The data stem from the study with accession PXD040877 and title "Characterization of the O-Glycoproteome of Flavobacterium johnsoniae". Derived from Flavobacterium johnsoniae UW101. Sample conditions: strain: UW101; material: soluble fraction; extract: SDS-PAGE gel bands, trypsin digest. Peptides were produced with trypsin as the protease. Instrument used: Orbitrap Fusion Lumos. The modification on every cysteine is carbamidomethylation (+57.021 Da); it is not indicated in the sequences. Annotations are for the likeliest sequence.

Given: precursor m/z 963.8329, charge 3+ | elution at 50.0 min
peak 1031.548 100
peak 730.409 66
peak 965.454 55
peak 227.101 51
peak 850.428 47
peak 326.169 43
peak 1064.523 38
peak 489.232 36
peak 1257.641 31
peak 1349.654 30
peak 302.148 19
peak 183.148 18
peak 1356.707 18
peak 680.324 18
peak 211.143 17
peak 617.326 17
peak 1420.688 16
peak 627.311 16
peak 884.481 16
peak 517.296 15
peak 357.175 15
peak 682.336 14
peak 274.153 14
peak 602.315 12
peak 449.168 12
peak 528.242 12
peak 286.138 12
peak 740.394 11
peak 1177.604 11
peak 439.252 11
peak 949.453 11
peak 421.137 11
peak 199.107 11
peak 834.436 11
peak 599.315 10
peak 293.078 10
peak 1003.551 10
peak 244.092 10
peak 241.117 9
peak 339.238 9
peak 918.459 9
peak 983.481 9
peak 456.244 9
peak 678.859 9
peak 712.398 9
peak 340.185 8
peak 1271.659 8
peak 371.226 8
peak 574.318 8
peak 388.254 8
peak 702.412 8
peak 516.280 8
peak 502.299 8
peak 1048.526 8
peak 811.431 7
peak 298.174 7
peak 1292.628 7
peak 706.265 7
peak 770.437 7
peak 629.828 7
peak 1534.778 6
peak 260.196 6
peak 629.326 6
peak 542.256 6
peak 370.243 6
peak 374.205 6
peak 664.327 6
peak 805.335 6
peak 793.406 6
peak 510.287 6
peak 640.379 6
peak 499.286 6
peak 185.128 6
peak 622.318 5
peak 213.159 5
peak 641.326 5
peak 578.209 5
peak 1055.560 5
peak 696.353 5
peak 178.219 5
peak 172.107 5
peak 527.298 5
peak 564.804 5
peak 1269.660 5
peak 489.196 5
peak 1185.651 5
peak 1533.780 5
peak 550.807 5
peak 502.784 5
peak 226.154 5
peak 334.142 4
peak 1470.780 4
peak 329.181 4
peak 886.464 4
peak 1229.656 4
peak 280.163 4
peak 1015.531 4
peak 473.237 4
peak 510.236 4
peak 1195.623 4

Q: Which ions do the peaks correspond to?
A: [(1031.548, "b9"), (730.409, "b6"), (965.454, "y8"), (227.101, "int. PE"), (850.428, "y7"), (326.169, "int. DIP"), (1064.523, "y9"), (489.232, "int. PIYD"), (1257.641, "b11"), (1349.654, "y12"), (302.148, "int. PGF"), (183.148, "int. PI-CO"), (1356.707, "b12"), (680.324, "y5"), (211.143, "int. PI"), (617.326, "b5"), (1420.688, "y13"), (627.311, "int. PGFPEV"), (884.481, "b8"), (517.296, "y4"), (357.175, "int. LAGD"), (602.315, "int. PIYDI"), (449.168, "int. DGLM(diox)"), (528.242, "int. PGFPE"), (286.138, "int. GDL"), (1177.604, "y10"), (439.252, "int. PEVL"), (421.137, "int. M(diox)EQ"), (199.107, "int. PE-CO"), (599.315, "b5-H2O"), (293.078, "int. M(diox)E"), (1003.551, "a9"), (244.092, "int. AGD"), (339.238, "b3"), (678.859, "b12 2+"), (712.398, "b6-H2O"), (371.226, "y3-NH3"), (388.254, "y3"), (702.412, "a6"), (516.280, "b9 2+"), (502.299, "b4"), (1292.628, "y11"), (629.828, "b11 2+ 13C"), (1534.778, "y14 13C"), (260.196, "y2"), (629.326, "b11 2+"), (370.243, "y3-H2O"), (374.205, "int. PIY"), (793.406, "y6"), (510.287, "int. PEVLA"), (499.286, "y4-H2O"), (185.128, "int. LA"), (213.159, "int. VL"), (564.804, "b10 2+"), (1533.780, "y14"), (226.154, "b2"), (334.142, "int. GLM(diox)"), (1229.656, "a11"), (473.237, "int. FPEV")]

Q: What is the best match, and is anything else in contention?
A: KPIYDIPGFPEVLAGDLVDGLM(diox)EQIK - probable

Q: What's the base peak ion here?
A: The signal at m/z 1031.548 corresponds to b9, namely the first 9 residues (KPIYDIPGF), charge 1+.

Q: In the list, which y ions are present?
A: y2, y3, y4, y5, y6, y7, y8, y9, y10, y11, y12, y13 and y14.

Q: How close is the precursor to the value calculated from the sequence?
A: With a calculated m/z of 963.8367, the error comes to -3.9 ppm.